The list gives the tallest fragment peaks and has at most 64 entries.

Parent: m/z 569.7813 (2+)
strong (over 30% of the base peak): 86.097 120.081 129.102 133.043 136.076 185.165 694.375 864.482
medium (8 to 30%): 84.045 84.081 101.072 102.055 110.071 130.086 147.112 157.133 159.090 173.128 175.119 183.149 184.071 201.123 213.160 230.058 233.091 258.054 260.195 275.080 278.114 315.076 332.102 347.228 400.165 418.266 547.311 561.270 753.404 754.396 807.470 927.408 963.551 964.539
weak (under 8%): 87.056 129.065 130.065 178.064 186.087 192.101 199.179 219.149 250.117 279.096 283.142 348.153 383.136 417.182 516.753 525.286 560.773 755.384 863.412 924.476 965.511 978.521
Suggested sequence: C[+57.0215]NGLFEASIK
Match probability: 0.99
Calculated monoisotopic mass: 1137.5488 Da; Explained intensity: 54%; Backbone bonds with an ion: 9 of 9; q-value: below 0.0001; Protein: leucine--tRNA ligase (A0A7M7Q8K4); Species: Nasonia vitripennis; Order not fixed by the main ion series: none
Peak annotations:
  86.097 immonium L/I
  120.081 immonium F
  129.102 y1-H2O
  694.375 y6
  133.043 a1
  864.482 y8
  147.112 y1
  332.102 b3
  84.081 immonium K-NH3
  547.311 y5
  418.266 y4
  275.080 b2
  258.054 b2-NH3
  130.086 y1-NH3
  84.045 immonium E-H2O
  102.055 immonium E
  201.123 int. SI
  260.195 y2
  561.270 precursor-NH3^2+
  315.076 b3-NH3
  347.228 y3
  173.128 int. SI-CO
  560.773 precursor-H2O^2+
  348.153 int. FEA
  978.521 y9
  87.056 immonium N

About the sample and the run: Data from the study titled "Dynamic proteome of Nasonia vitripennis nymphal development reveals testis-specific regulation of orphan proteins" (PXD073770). The biological source of the sample is Nasonia vitripennis. Enzymatic digestion was performed using trypsin. The spectra were recorded on Q Exactive HF.